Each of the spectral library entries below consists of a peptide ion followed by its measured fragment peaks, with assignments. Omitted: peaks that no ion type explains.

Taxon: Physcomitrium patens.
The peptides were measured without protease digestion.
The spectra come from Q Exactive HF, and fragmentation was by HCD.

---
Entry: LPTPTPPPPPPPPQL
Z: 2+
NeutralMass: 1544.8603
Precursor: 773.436
mzs: [211.144,243.134,323.172,357.214,420.225,436.257,454.267,492.284,510.294,517.280,551.320,648.373,704.400,745.425,801.452,842.475,898.505,967.560,977.543,995.558,1064.613,1092.610]
intensities: [10,8,21,26,15,10,100,10,16,8,63,37,9,11,13,9,31,7,8,36,10,32]
annotation: ["b2","y2-NH3","int(PPQ)","y3","int(PPPQ)","y4-H2O","y4","b5-H2O","b5","int(PPPPQ)","y5","y6","b7","y7","b8","y8","b9","a10","b10-H2O","b10","a11","b11"]
ID confidence: 95%

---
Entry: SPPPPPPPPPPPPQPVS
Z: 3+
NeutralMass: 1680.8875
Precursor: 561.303
mzs: [157.097,185.092,187.108,302.171,476.252,573.305,624.338,670.365,721.389,767.411,818.437]
intensities: [22,13,36,53,52,100,24,21,33,17,29]
annotation: ["a2","b2","y2-H2O","y3","b5","b6","y6","b7","y7","b8","y8"]
ID confidence: 95%

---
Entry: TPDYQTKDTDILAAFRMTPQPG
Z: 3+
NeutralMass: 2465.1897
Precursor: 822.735
mzs: [173.092,226.119,283.141,398.204,477.198,583.256,605.259,639.798,696.341,933.461,949.427,984.483,1004.500,1025.997,1026.501,1035.005,1058.520,1075.537,1138.557,1147.560,1165.502,1188.618,1278.583]
intensities: [100,19,6,9,6,10,9,12,5,10,5,6,17,10,14,36,6,20,13,88,9,9,10]
annotation: ["y2","int(PQ)","y3-H2O","y4","b4","b10^2","b5","b11^2","b12^2","y8","b8","b17^2","y9","b18-H2O^2","b18-NH3^2","b18^2","y10-NH3","y10","b20-H2O^2","b20^2","b10","y11","b11"]
ID confidence: 99%

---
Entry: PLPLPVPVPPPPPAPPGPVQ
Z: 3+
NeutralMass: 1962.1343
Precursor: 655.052
mzs: [169.133,183.149,195.113,197.128,211.144,252.134,266.150,294.181,308.197,343.198,351.203,363.203,393.250,393.286,407.266,421.281,448.256,460.256,497.272,504.319,517.277,518.335,557.309,589.408,594.325,603.387,617.402,714.456,762.415,785.529,813.524,859.467,910.576,956.520,1007.628,1053.572,1150.625,1369.823]
intensities: [17,11,4,15,17,22,3,7,15,12,5,15,12,6,41,14,43,10,9,14,4,3,59,7,75,23,43,6,6,10,100,26,4,18,4,16,7,28]
annotation: ["int(PV-CO)","a2","int(PP)","int(PV)","b2","int(PPG)","int(PPA)","int(PVP)","b3","y3","int(PGPV)","int(PPPA)","int(PVPV)","a4","int(PLPV)","b4","int(PPGPV)","int(PPPPA)","y5","int(PLPVP)","int(PPAPPG)","b5","int(PPPPPA)","a6","y6","int(PLPVPV)","b6","b7","y8","a8","b8","y9","b9","y10","b10","y11","y12","b14"]
ID confidence: 99%

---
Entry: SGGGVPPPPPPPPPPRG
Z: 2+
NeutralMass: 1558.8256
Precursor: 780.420
mzs: [167.118,195.113,259.104,330.177,340.162,358.172,407.732,427.230,455.225,456.259,504.786,523.297,524.285,552.278,553.312,601.839,620.351,621.340,649.333,717.405,814.458,911.512,1008.564,1105.616,1202.670]
intensities: [1,5,5,8,2,5,16,3,3,12,61,1,1,2,20,100,1,1,1,2,7,7,14,12,22]
annotation: ["int(PP-CO)","int(PP)","b4","a5","b5-H2O","b5","y8^2","a6","b6","y9^2","y10^2","y5","a7","b7","y11^2","y12^2","y6","a8","b8","y7","y8","y9","y10","y11","y12"]
ID confidence: 99%

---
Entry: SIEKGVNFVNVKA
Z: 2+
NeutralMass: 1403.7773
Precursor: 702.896
mzs: [173.128,186.123,201.123,214.118,218.149,228.170,240.134,258.144,317.218,330.166,361.186,431.260,438.234,458.260,487.769,515.282,530.328,538.317,544.790,593.833,594.330,602.838,614.350,677.399,693.889,694.386,728.395,774.416,791.441,875.462,890.508,947.531,957.504,974.531,1071.552,1075.626,1088.573,1170.618,1187.642,1204.668]
intensities: [69,8,55,11,79,14,46,19,15,15,9,30,7,9,7,11,12,30,18,9,22,40,17,11,13,17,16,10,30,34,15,100,10,26,8,31,43,14,71,27]
annotation: ["a2","int(KG)","b2","int(VN)","y2","int(VK)","int(EK-H2O)","int(EK)","y3","b3","int(VNF)","y4","b8^2","b4","b9^2","b5","y5","y10^2","b10^2","y11-H2O^2","b11^2","y11^2","b6","y6","precursor-H2O^2","precursor-NH3^2","b7","y7-NH3","y7","b8","y8","y9","b9-NH3","b9","b10-NH3","y10","b10","b11-NH3","b11","y11"]
ID confidence: 99%